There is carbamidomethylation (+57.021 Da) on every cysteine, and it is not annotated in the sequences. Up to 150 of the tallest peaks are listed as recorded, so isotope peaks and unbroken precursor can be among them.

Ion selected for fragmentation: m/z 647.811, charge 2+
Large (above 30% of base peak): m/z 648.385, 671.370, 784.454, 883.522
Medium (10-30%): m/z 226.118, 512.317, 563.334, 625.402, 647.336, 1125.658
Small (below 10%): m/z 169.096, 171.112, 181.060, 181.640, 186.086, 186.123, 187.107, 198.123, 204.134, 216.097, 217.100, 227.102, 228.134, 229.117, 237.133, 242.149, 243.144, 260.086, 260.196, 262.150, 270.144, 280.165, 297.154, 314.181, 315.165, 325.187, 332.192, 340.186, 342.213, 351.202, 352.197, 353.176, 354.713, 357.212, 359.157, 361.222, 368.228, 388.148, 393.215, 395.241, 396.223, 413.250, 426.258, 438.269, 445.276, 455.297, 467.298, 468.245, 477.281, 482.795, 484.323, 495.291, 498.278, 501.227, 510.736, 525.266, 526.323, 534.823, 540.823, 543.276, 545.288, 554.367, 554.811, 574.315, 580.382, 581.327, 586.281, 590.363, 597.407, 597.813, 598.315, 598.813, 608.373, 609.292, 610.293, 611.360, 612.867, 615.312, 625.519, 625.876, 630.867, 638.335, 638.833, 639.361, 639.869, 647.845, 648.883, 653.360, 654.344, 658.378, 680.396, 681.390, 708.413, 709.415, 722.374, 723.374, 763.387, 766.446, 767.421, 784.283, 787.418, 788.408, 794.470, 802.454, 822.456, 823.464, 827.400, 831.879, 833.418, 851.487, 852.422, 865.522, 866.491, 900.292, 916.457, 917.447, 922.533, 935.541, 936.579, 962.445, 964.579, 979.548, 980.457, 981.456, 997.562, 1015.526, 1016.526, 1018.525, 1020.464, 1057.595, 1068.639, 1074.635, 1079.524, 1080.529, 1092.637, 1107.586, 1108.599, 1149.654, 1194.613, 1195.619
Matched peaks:
ion	m/z
b2	216.10
y9	1079.52
y8	980.46
b3	315.17
y9 iso1	1080.53
y9-CH4SO	1015.53
b3-H2O	297.15
y6	722.37
y5	609.29
y8-CH4SO	916.46
y8 iso1	981.46
y9-CH4SO iso1	1016.53
y7-CH4SO	787.42
y8-H2O	962.45
y6 iso1	723.37
y3	393.22
y6-CH4SO	658.38
y6-NH3(2+)	353.18
b2 iso1	217.10
y5-CH4SO	545.29
y5 iso1	610.29
Best candidate: SQVEELSEM[Oxidation]VK, probability 90%
Modified residues: oxidation on M9
Molecular formula: C53H91N13O22S
Theoretical neutral mass: 1293.6122 Da
Matched intensity: 9%
Backbone bonds with an ion: 5 of 10
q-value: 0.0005
Protein: Heat shock protein 70 homolog LHS1 (LHS1, P36016)
Protein positions: 633-643
Species: Saccharomyces cerevisiae

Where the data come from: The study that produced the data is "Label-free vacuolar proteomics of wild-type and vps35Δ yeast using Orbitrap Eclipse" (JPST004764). Material from Saccharomyces cerevisiae was analysed. Experimental condition: strain: BY4741; material: isolated vacuoles; genotype: vps35 deletion; time: stationary phase. Digestion of the proteins employed trypsin. The spectra come from Orbitrap Eclipse, and fragmentation was by HCD.